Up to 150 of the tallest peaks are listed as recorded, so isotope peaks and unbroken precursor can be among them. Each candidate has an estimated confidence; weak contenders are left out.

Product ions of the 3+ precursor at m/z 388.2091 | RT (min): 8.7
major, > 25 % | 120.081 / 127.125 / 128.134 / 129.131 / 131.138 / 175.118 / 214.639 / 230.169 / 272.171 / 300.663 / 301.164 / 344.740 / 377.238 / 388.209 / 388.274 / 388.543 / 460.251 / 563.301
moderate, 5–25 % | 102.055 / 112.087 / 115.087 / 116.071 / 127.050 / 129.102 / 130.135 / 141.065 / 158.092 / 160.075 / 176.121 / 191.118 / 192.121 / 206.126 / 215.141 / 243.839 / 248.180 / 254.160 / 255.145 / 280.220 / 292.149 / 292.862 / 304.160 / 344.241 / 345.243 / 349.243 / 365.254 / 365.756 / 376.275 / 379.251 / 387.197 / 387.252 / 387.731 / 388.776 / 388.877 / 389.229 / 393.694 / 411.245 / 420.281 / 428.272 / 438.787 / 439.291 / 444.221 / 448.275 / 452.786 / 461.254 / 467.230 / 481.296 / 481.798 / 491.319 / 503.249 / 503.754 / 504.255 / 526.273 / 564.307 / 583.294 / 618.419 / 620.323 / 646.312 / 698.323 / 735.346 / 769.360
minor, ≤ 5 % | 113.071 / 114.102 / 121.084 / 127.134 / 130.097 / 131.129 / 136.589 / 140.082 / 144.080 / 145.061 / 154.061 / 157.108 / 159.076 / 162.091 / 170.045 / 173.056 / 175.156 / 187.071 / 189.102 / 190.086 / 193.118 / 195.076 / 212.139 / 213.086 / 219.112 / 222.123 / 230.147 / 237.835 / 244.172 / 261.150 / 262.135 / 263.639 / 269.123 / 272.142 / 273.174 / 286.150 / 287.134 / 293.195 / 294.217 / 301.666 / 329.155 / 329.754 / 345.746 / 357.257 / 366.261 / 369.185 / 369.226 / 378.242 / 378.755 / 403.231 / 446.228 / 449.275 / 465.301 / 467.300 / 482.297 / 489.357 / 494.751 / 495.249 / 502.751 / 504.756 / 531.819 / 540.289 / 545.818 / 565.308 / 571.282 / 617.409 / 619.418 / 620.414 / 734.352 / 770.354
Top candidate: (tmt)-FADGDRPR, near certain, 99%
Mods: a TMT 6/10/11-plex tag on the N-terminus
Formula: C47[13C]4H80N15[15N]O15
Theoretical neutral mass: 1161.6094 Da
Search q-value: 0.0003
Precursor neutral mass: 1161.605 Da
Peaks accounted for: 112.087 -> immonium R-NH3, 120.081 -> immonium F, 121.084 -> immonium F M+1, 127.125 -> tag reporter, 127.134 -> tag reporter, 128.134 -> tag reporter, 129.131 -> tag reporter, 130.135 -> tag reporter, 131.138 -> tag reporter, 136.589 -> y2 2+, 145.061 -> internal DG-CO, 157.108 -> y1-H2O, 158.092 -> y1-NH3, 159.076 -> internal AD-CO, 173.056 -> internal DG, 175.118 -> y1, 176.121 -> y1 M+1, 187.071 -> internal AD, 206.126 -> y3-NH3 2+, 214.639 -> y3 2+, 215.141 -> y3 2+ M+1, 230.169 -> whole tag, 254.160 -> y2-H2O, 255.145 -> y2-NH3, 263.639 -> y4-NH3 2+, 272.171 -> y2, 273.174 -> y2 M+1, 292.149 -> y5-NH3 2+, 300.663 -> y5 2+, 301.164 -> y5 2+ M+1, 301.666 -> y5 2+ M+2, 329.155 -> internal GDR, 349.243 -> a1, 369.185 -> internal DRP, 377.238 -> b1, 378.242 -> b1 M+1, 388.209 -> p 3+, 388.543 -> p 3+ M+1, 388.877 -> p 3+ M+2, 393.694 -> y7 2+, 411.245 -> y3-NH3, 420.281 -> a2, 428.272 -> y3, 446.228 -> b6 2+, 448.275 -> b2, 449.275 -> b2 M+1, 494.751 -> b7 2+, 495.249 -> b7 2+ M+1, 526.273 -> y4-NH3, 563.301 -> b3, 564.307 -> b3 M+1, 565.308 -> b3 M+2, 583.294 -> y5-NH3, 620.323 -> b4, 698.323 -> y6-NH3, 735.346 -> b5, 769.360 -> y7-NH3

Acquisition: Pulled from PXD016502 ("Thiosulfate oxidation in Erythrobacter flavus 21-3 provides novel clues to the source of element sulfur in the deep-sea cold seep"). The sample was obtained from Qipengyuania flava. Recorded for this sample: strain: 21-3; genome: CP032228; material: cells; genotype: wild type; medium: 2216E marine broth in artificial seawater. Proteins were proteolysed with trypsin. Acquired on Q Exactive Plus with HCD.